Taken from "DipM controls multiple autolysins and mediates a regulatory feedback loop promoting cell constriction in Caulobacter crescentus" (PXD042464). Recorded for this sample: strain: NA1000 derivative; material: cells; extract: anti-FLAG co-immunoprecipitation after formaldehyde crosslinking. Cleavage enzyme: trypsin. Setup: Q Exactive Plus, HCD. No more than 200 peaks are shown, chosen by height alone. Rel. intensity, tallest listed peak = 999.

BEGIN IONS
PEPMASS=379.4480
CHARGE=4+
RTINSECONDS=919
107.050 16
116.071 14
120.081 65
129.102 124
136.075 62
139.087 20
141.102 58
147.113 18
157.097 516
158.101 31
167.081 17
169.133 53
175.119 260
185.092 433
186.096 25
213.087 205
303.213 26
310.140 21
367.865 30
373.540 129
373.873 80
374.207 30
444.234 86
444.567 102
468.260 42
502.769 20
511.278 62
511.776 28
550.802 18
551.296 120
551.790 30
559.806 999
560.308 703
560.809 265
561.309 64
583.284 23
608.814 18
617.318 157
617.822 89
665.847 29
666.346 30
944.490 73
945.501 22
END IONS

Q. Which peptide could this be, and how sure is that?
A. SPPDPVRDNSFKR
Match probability: 99%

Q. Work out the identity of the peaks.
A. y9++ = 559.806, y9++ iso1 = 560.308, a2 = 157.097, b2 = 185.092, y9++ iso2 = 560.809, y1 = 175.119, internal PD = 213.087, y10++ = 617.318, y9+++ = 373.540, y9-NH3++ = 551.296, y11+++ iso1 = 444.567, y10++ iso1 = 617.822, y11+++ = 444.234, y9+++ iso1 = 373.873, immonium F = 120.081, y9++ iso3 = 561.309, y8++ = 511.278, a2 iso1 = 158.101, y9+++ iso2 = 374.207, y11++ iso1 = 666.346, y11++ = 665.847, y8++ iso1 = 511.776, y2 = 303.213, b2 iso1 = 186.096, internal PPD = 310.140, y8-NH3++ = 502.769, y9-H2O++ = 550.802, b2-H2O = 167.081

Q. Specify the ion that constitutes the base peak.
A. The signal at m/z 559.806 corresponds to y9++, namely the last 9 residues (PVRDNSFKR), charge 2+.

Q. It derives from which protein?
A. RNA polymerase EcfG family sigma factor sigT (sigT, A0A0H3CDS0), residues 9 to 21.